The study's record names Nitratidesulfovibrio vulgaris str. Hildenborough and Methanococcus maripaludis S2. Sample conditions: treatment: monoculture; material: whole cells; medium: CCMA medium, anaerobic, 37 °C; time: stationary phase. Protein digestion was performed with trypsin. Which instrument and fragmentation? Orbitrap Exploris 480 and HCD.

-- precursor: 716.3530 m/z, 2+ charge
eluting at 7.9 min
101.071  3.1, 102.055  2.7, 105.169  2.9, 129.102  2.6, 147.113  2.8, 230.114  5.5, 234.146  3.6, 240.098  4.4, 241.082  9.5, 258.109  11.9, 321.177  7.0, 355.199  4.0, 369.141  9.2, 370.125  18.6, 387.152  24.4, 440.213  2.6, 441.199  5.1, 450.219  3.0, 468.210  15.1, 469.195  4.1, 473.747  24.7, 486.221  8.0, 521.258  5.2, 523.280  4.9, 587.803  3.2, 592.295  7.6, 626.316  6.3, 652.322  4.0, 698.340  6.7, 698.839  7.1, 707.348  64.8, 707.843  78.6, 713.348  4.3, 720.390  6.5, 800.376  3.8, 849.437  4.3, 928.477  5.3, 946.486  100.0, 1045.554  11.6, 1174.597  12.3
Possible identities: {"QEEVPEKAAESSK": "99%"}
Formula: C59H98N16O25
Precursor mass error: +1.8 ppm
Matched intensity: 94%
Bond coverage: 12 of 12
From protein: Probable transcription termination protein NusA (nusA, Q6LXI5)
Organism: Methanococcus maripaludis
Peak identities:
101.071  3.1 = a1, 102.055  2.7 = imm. E, 105.169  2.9 = ?, 129.102  2.6 = y1-H2O, 147.113  2.8 = y1, 230.114  5.5 = a2, 234.146  3.6 = y2, 240.098  4.4 = b2-H2O, 241.082  9.5 = b2-NH3, 258.109  11.9 = b2, 321.177  7.0 = y3, 355.199  4.0 = PEK internal, 369.141  9.2 = b3-H2O, 370.125  18.6 = b3-NH3, 387.152  24.4 = b3, 440.213  2.6 = ?, 441.199  5.1 = ?, 450.219  3.0 = y4, 468.210  15.1 = b4-H2O, 469.195  4.1 = b4-NH3, 473.747  24.7 = y9++, 486.221  8.0 = b4, 521.258  5.2 = y5, 523.280  4.9 = y10++, 587.803  3.2 = y11++, 592.295  7.6 = y6, 626.316  6.3 = PEKAAE internal, 652.322  4.0 = y12++, 698.340  6.7 = ?, 698.839  7.1 = ?, 707.348  64.8 = precursor-H2O++, 707.843  78.6 = precursor-NH3++, 713.348  4.3 = ?, 720.390  6.5 = y7, 800.376  3.8 = ?, 849.437  4.3 = y8, 928.477  5.3 = y9-H2O, 946.486  100.0 = y9, 1045.554  11.6 = y10, 1174.597  12.3 = y11